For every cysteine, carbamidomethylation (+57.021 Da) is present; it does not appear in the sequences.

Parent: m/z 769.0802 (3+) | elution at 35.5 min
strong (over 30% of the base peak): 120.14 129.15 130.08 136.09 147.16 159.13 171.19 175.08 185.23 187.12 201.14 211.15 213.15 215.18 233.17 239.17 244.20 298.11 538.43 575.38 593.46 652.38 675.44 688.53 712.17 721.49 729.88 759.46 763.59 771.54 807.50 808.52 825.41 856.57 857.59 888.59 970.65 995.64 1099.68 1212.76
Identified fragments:
175.08,y_1
856.57,y_7
970.65,y_9
1099.68,y_10
1212.76,y_11
712.17,y_13^2+
239.17,b_2
120.14,b_2^2+
213.15,b_4^2+
538.43,b_5
211.15,a_2
Best match: THEGILMTPLIEGGDVKEPLR
Confidence: 0.90
Formula: C101H169N27O32S; Error: +1.7 ppm; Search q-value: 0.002; From protein: DNA-directed RNA polymerase subunit beta' (rpoC, P57145); Location: 816-836; Residues the ladder does not order: T1-H2, E3-G4, L6-T8, P9-L10, D15-L20

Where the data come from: The sample material stems from Buchnera aphidicola str. APS (Acyrthosiphon pisum). The sample: strain: APS (symbiont of Acyrthosiphon pisum); material: Buchnera cells isolated from pea aphids; host: Acyrthosiphon pisum line LSR1, 4th instar. The protease used was trypsin. Instrument | Orbitrap Fusion. Expect fragment mass errors of up to 0.5 m/z.